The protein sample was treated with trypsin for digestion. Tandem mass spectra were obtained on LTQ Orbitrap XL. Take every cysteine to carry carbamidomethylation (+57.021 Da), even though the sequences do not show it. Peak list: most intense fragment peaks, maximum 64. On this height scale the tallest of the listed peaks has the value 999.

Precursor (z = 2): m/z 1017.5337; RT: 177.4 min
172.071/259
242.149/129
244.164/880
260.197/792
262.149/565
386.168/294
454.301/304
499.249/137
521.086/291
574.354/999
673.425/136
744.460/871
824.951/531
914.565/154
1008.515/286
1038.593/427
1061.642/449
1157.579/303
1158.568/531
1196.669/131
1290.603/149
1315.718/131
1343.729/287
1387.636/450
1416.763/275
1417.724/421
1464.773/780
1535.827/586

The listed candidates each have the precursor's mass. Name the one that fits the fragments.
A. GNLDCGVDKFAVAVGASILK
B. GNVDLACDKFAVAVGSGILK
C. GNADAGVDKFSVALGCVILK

Choice B, GNVDLACDKFAVAVGSGILK.

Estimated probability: 99%
Fragment assignments: 260.20 y2; 574.35 y6; 673.43 y7; 744.46 y8; 914.57 y10; 1061.64 y11; 1464.77 y14; 1535.83 y15; 824.95 y16^2+; 172.07 b2; 386.17 b4; 499.25 b5; 1290.60 b12; 1008.52 precursor-H2O^2+; 242.15 AVA internal